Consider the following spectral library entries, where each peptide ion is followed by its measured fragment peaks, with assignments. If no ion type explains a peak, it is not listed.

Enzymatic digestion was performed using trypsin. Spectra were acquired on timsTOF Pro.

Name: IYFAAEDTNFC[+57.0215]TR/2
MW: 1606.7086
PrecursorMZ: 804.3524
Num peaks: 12
277.151 845 b2
424.214 501 b3
583.262 426 y4
657.280 952 y11-H2O++
666.282 816 y11++
695.338 462 b6
739.295 526 y12-NH3++
747.807 422 y12++
798.352 455 y6
1042.425 562 y8
1113.460 999 y9
1184.504 515 y10
Reliability: almost certain, 99%

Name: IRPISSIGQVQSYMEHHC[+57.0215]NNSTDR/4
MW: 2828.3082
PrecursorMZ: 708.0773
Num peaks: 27
296.634 89 y5++
476.774 155 b9++
517.813 112 b10-NH3++
567.353 185 b5
570.731 81 y9++
590.347 134 b11++
593.565 224 y14+++
626.583 85 y15+++
633.847 76 b12++
636.377 81 b6-H2O
654.390 999 b6
688.281 78 y17+++
700.781 131 y11++
739.478 176 a7
749.452 86 b7-H2O
767.474 476 b7
782.300 77 y12++
824.489 412 b8
825.819 600 y13++
866.344 177 y7
880.833 196 y14-H2O++
881.334 379 y14-NH3++
889.840 310 y14++
939.378 355 y15++
952.551 450 b9
1003.408 110 y8
1031.919 401 y17++
Reliability: almost certain, 99%